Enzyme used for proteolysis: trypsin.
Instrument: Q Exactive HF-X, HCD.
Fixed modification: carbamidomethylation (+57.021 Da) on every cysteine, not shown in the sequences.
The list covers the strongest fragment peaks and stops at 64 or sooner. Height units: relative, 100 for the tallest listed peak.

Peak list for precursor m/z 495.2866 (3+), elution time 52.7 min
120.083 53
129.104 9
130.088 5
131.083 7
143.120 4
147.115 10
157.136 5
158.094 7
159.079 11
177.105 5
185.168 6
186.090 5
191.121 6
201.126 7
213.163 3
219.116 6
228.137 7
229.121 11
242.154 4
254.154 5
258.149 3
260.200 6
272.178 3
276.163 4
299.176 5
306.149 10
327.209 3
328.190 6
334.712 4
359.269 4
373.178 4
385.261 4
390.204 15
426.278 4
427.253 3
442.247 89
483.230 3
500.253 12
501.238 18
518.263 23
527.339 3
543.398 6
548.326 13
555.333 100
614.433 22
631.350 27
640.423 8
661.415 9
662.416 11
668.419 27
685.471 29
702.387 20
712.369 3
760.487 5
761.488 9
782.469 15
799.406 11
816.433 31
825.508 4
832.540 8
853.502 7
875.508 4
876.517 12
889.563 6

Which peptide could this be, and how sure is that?
  RGLDILNALQNEK 0.99

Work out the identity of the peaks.
147.115 = y1 +K; 390.204 = y3 +NE; 518.263 = y4 +Q; 631.350 = y5 +L; 702.387 = y6 +A; 816.433 = y7 +N; 442.247 = b4; 555.333 = b5 +I; 668.419 = b6 +L; 334.712 = b6 2+; 782.469 = b7 +N; 853.502 = b8 +A; 427.253 = b8 2+; 129.104 = y1-H2O; 130.088 = y1-NH3; 258.149 = y2-H2O; 373.178 = y3-NH3; 500.253 = y4-H2O; 501.238 = y4-NH3; 799.406 = y7-NH3; 527.339 = a5; 640.423 = a6; 825.508 = a8; 158.094 = internal NA-CO; 186.090 = internal NA; 201.126 = internal LD-CO; 228.137 = internal LN; 229.121 = internal LD; 242.154 = internal LQ; 299.176 = internal LNA